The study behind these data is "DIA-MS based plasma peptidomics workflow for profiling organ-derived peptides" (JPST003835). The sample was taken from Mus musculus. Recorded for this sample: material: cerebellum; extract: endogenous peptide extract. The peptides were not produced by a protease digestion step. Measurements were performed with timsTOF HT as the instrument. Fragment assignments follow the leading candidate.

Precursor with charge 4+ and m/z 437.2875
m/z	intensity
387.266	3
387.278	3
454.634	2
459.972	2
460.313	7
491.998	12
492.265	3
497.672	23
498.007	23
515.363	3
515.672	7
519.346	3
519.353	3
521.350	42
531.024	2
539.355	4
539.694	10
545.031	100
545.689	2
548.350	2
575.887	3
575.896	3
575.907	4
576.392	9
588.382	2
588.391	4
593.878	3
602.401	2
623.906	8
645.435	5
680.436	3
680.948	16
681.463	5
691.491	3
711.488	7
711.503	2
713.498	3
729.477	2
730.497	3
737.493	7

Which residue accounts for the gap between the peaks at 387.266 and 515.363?
The two peaks differ by 128.097; this matches lysine (K), residue mass 128.095.

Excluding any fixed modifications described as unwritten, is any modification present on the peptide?
Yes, this peptide has acetylation on the N-terminus.

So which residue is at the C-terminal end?
That is arginine (R).

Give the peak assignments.
mz,ion
387.266,y3 +LVR
515.363,y4 +K
711.488,y6 +PV
519.353,y9(2+) +GLR
575.896,y10(2+) +L
459.972,y12(3+) +AR
497.672,y13(3+) +L
521.350,y14(3+) +A
545.031,y15(3+) +A
680.436,b13(2+)
645.435,y11-NH3(2+)
680.948,y12-NH3(2+)
737.493,y13-NH3(2+)
498.007,y13(3+) 13C

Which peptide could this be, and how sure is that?
(+42.01)-AAALARLGLRPVKLVR (prob. 99%)

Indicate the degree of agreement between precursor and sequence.
The deviation from the calculated m/z of 437.2861 is +3.3 ppm.

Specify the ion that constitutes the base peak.
The ion at m/z 545.031 is y15(3+), corresponding to the last 15 residues (AALARLGLRPVKLVR), charge 3+.

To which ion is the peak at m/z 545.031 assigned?
The peak at m/z 545.031 comes from y15(3+), that is, the last 15 residues (AALARLGLRPVKLVR), charge 3+.